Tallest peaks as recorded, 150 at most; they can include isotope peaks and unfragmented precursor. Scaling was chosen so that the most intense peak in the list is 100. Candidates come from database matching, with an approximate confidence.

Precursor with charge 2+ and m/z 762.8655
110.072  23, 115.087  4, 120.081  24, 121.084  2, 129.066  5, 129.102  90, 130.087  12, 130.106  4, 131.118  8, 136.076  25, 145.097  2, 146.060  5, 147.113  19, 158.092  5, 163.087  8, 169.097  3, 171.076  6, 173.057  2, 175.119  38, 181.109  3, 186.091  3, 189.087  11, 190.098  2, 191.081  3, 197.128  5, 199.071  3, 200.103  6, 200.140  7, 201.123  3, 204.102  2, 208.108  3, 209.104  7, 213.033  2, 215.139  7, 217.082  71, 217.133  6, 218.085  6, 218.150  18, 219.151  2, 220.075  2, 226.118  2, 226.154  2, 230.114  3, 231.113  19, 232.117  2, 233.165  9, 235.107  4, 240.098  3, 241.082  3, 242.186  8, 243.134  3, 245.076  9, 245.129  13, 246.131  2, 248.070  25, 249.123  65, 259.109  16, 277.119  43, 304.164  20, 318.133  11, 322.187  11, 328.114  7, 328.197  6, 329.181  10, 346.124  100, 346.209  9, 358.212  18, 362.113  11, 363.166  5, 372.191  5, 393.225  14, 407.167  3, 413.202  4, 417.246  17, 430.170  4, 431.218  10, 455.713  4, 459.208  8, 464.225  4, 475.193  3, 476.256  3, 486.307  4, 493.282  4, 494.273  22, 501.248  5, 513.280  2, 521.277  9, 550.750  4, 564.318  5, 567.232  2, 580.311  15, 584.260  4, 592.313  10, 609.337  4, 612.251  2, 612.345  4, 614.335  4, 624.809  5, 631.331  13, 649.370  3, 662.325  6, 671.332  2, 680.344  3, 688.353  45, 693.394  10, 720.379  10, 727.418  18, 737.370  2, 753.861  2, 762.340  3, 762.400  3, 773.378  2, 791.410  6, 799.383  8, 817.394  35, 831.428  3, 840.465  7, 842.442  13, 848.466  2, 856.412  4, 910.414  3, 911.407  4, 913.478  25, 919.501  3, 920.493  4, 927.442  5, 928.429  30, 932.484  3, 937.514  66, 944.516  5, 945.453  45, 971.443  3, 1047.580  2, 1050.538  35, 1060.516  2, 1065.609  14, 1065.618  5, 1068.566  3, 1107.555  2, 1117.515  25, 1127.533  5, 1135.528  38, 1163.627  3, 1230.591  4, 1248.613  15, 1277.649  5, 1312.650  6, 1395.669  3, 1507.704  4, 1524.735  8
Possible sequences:
* SC[Carbamidomethyl]NLHADLLYYR - confident
Chemical formula: C67H101N19O20S
Cleavages seen: 9 of 11
Order not shown by the fragments: S1-C2
Labelled peaks: 175.119 -> y1 +R, 501.248 -> y3 +YY, 614.335 -> y4 +L, 727.418 -> y5 +L, 842.442 -> y6 +D, 913.478 -> y7 +A, 1050.538 -> y8 +H, 1163.627 -> y9 +L, 248.070 -> b2 +SC[Carbamidomethyl], 362.113 -> b3 +N, 475.193 -> b4 +L, 612.251 -> b5 +H, 911.407 -> b8 +ADL, 158.092 -> y1-NH3, 220.075 -> a2, 584.260 -> a5, 753.861 -> precursor-H2O(2+), 1524.735 -> precursor, 110.072 -> immonium H, 136.076 -> immonium Y

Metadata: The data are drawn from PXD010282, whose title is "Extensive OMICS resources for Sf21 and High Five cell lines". The study's record names Spodoptera frugiperda and Trichoplusia ni. Digested with trypsin. Fragments with a clear isotope pattern were recalculated as singly charged ions.